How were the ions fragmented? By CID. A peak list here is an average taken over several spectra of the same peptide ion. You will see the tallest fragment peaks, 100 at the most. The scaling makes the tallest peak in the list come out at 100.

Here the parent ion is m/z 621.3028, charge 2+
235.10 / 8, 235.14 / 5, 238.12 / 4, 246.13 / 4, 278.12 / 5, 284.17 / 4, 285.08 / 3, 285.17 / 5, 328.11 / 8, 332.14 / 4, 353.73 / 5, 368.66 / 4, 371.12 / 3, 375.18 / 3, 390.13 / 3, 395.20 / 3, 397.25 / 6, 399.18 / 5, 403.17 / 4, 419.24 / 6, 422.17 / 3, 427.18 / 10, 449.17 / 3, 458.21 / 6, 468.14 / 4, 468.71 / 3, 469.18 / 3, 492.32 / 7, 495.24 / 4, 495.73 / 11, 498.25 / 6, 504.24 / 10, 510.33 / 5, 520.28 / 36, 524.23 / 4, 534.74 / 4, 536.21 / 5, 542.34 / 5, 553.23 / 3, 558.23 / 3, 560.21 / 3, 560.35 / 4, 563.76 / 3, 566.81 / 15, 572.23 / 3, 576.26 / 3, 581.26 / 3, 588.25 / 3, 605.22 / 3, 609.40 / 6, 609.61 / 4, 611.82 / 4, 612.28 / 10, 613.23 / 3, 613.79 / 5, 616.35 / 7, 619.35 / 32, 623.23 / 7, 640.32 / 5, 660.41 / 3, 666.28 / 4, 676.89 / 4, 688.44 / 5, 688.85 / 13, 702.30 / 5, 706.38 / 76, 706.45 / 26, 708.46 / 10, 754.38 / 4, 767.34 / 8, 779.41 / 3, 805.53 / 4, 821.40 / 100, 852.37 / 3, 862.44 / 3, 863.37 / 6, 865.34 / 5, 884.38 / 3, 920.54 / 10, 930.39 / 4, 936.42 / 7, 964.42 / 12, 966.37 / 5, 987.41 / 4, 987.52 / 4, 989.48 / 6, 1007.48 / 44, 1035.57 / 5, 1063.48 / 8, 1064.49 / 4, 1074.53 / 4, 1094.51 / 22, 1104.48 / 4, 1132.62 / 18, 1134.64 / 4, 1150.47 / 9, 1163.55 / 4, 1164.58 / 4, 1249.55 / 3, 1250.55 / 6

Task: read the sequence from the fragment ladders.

From precursor m/z 621.3028 and charge 2+, the neutral mass comes to 1240.591 Da.

y ions, from the C-terminus, starting at water plus a proton (19.018):
y? 419.24: +400.22 = residues not identified by this step
y? 520.28: +101.04 = T
y? 619.35: +99.07 = V
y? 706.38: +87.03 = S
y? 821.40: +115.02 = D
y? 1007.48: +186.08 = W
y? 1094.51: +87.03 = S
Subtract the last y ion from the whole peptide (MH+): 147.09 = F

b fragments, read from the N-terminus, starting with one proton (1.007):
b2 235.10: +234.09 = a mass that would fit A + Y, or F + S, or H + P
b4 536.21: +301.11 = a mass that would fit D + W
b5 623.23: +87.02 = S

Partial sequence: FSWDSVT[gap 400.22].

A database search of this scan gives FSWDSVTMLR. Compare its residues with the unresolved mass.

400.22 Da is MLR, whose residues add up to 400.226.
Its calculated mass is 1240.591 Da, and the precursor gives 1240.591.

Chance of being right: 99%
Annotation:
821.40 → y7
706.38 → y6
1007.48 → y8
520.28 → y4
619.35 → y5
1094.51 → y9
495.73 → y8-NH3++
612.28 → prec-H2O++
504.24 → y8++
235.10 → b2
623.23 → b5
989.48 → y8-H2O
419.24 → y3
536.21 → b4
403.17 → b3-H2O
495.24 → y8-H2O++
605.22 → b5-H2O